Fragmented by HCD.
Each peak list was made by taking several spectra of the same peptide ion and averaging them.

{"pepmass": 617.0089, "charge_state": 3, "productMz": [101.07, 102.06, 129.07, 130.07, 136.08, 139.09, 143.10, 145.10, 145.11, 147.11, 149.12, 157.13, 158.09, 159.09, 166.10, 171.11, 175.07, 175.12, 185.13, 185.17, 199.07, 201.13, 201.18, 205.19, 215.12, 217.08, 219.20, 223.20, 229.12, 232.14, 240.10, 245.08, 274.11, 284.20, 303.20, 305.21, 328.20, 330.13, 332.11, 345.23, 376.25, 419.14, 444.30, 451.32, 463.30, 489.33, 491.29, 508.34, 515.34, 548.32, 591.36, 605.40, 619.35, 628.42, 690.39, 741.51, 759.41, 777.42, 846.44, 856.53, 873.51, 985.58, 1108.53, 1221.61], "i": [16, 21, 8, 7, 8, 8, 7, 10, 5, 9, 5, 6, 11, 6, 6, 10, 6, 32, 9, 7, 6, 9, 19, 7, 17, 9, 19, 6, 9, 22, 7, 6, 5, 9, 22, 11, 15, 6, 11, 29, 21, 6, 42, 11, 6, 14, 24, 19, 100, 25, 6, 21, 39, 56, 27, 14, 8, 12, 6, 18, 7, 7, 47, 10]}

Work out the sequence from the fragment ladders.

The precursor appears at m/z 617.0089 with charge 3+; its neutral mass is 1848.005 Da.

Starting from water plus a proton (19.018), the y series reads from the C-terminus:
y1 175.12: +156.10 = R
y2 232.14: +57.02 = G
y3 345.23: +113.09 = L/I
y4 444.30: +99.07 = V
y5 515.34: +71.04 = A
y6 628.42: +113.08 = L/I
y7 741.51: +113.09 = L/I
y8 856.53: +115.02 = D
y9 985.58: +129.05 = E
From the last y ion up to MH+: 863.43 = a gap, left open

Reading the b ions from the N-terminus, with a proton (1.007) as the start:
b1 491.29: +490.28 = W with the terminal +304.21
b2 548.32: +57.03 = G
b3 619.35: +71.03 = A
b4 690.39: +71.04 = A
b5 777.42: +87.03 = S
b? 1108.53: +331.11 = a gap, left open
b? 1221.61: +113.08 = L/I

The complement of y 985.58 lies 87.02 from b 777.42: S

[iTRAQ8plex]-WGAASSEDLLAVIGR, calculated mass 1848.005 Da, is the peptide that was matched. The ladders do not distinguish L from I.

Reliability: 99%
Marked peaks:
int GA-CO: 101.07
Imm-E: 102.06
int GA: 129.07
int LA-CO: 157.13
y1-NH3: 158.09
Imm-W: 159.09
int AV: 171.11
int SS: 175.07
y1: 175.12
int LA: 185.13
int SE-H2O: 199.07
int DL-CO: 201.13
y2-NH3: 215.12
int SE: 217.08
int DL: 229.12
y2: 232.14
int ED: 245.08
int LAV: 284.20
whole tag: 305.21
y3-NH3: 328.20
int SED: 332.11
y3: 345.23
int SSED: 419.14
y4: 444.30
a1: 463.30
b1: 491.29
y5: 515.34
b2: 548.32
a3: 591.36
b3: 619.35
y6: 628.42
b4: 690.39
y7: 741.51
b5-H2O: 759.41
b5: 777.42
b6-H2O: 846.44
y8: 856.53
y9: 985.58
b8: 1108.53
b9: 1221.61